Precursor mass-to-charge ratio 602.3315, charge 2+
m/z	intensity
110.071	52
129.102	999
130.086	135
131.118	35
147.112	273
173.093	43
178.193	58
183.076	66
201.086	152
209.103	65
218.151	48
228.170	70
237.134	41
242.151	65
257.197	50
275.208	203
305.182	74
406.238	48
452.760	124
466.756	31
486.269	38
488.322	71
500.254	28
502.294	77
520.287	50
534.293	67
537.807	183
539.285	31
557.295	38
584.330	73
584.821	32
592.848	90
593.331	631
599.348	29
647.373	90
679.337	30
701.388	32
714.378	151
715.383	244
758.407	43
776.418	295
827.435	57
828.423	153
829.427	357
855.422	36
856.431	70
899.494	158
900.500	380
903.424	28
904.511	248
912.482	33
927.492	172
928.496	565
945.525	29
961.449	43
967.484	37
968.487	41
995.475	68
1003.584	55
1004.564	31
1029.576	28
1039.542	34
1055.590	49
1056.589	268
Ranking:
1) EAVKEIQTSAK (99%)
Modified residues: none | Monoisotopic mass: 1202.6507 Da | Explained intensity: 48% | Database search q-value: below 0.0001 | Neutral mass: 1202.648 Da | Residues the ladder does not order: E1-A2, Q7-T8
Explained peaks: 129.102 = y1-H2O+, 130.086 = y1-NH3+, 147.112 = y1+, 173.093 = a2+, 183.076 = b2-H2O+, 201.086 = b2+, 218.151 = y2+, 228.170 = internal-VK, 242.151 = internal-IQ, 305.182 = y3+, 452.760 = y8++, 502.294 = y9++, 534.293 = y5+, 539.285 = b5-H2O+, 557.295 = b5+, 593.331 = p-H2O++, 647.373 = y6+, 758.407 = y7-H2O+, 776.418 = y7+, 899.494 = b8+, 904.511 = y8+, 1003.584 = y9+, 1039.542 = b10-H2O+
Probable co-eluting peptide: LRSEIDNVKK [z=2] - 275.208 = y2+, 486.269 = b4+, 488.322 = y4+, 599.348 = b5+, 714.378 = b6+, 828.423 = b7+, 927.492 = b8+, 1055.590 = b9+

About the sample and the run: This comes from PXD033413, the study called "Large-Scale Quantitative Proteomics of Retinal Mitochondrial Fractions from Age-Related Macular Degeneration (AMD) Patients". The sample material stems from Homo sapiens. Sample details: material: retinal pigment epithelium, organelle-enriched fraction; clinical group: no AMD (Minnesota Grading System stage 1). Protease: trypsin. Recorded on Orbitrap Fusion Lumos.